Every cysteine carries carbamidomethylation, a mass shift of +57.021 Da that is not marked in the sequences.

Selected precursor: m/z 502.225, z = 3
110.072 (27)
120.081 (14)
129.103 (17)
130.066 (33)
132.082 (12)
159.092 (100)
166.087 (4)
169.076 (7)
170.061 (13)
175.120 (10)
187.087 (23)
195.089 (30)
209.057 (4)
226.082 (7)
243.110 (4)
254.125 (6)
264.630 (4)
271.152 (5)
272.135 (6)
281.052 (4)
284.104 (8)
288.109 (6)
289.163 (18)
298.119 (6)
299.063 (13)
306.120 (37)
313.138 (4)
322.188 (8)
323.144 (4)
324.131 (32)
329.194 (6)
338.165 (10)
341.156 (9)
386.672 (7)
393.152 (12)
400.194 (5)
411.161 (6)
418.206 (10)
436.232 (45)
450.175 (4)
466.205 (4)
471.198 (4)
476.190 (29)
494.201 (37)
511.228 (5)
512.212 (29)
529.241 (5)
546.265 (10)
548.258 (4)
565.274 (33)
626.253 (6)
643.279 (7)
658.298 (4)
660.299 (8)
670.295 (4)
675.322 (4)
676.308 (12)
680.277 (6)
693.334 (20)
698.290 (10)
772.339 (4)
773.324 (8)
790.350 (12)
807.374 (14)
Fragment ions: immonium W = 159.092 | y3 = 436.232 | b5-18 = 494.201 | b3-18 = 306.120 | y4 = 565.274 | b3 = 324.131 | b2 = 195.089 | b5 = 512.212 | immonium H = 110.072 | y5 = 693.334 | immonium F = 120.081 | y6 = 807.374 | y5-17 = 676.308 | b4-18 = 393.152 | y6-17 = 790.350 | b6 = 698.290 | y5-18(2+) = 338.165 | y2 = 322.188 | b6-18 = 680.277 | b4 = 411.161 | internal-NR = 271.152 | internal-ENR = 400.194 | y1 = 166.087 | b11(2+) = 670.295 | internal-NQ = 243.110 | y5-18 = 675.322
Best match: HGESTWNQENRF
Reliability: 0.99
Other candidates: none
Mods: none
Molecular formula: C64H89N21O22
Calculated mass: 1503.6491 Da
Explained intensity: 61%
Protein match: Phosphoglycerate mutase 2 (PGAM2, P15259)
Protein positions: 11-22
Taxon: Homo sapiens
Observed mass: 1503.653 Da
Residues the ladder does not order: H1-G2

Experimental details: The biological source of the sample is Homo sapiens. Fragmentation mode: HCD.